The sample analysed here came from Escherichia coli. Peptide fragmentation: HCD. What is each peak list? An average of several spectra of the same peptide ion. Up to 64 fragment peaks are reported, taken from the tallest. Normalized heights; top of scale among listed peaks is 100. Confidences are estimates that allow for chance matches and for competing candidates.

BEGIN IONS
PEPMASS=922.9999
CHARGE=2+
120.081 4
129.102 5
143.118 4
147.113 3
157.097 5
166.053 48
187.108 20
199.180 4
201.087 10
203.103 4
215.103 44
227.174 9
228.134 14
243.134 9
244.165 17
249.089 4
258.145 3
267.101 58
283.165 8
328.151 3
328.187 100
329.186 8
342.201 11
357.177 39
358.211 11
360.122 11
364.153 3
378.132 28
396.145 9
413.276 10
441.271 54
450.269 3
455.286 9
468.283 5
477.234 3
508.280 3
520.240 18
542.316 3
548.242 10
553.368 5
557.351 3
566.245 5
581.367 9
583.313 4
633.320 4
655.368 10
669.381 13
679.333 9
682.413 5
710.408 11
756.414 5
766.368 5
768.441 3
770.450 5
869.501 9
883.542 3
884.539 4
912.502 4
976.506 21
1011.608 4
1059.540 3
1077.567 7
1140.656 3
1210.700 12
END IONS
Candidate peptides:
  DVLLLDVTPLSLGIETM(+15.99) [near certain, 99%]
Chemical formula: C82H141N17O28S; Intensity explained: 68%; Backbone bonds with an ion: 12 of 16; Source protein: Chaperone protein DnaK (dnaK, P0A6Y8); Residues: 388-404; Species: Escherichia coli
What each peak is:
y1	166.053
a2	187.108
int LL-CO	199.180
y2-CH4SO	203.103
b2	215.103
int LL	227.174
int IE	243.134
y2-H2O	249.089
int SLG	258.145
y2	267.101
b3	328.187
b3 13C	329.186
int LLD	342.201
y3-H2O	378.132
y3	396.145
a4	413.276
b4	441.271
int LLLD	455.286
int PLSLG	468.283
y5-H2O	548.242
y5	566.245
int PLSLGI	581.367
b6	669.381
y6	679.333
y7	766.368
b7	768.441
b8	869.501
y9-CH4SO	912.502
y9	976.506
y10-H2O	1059.540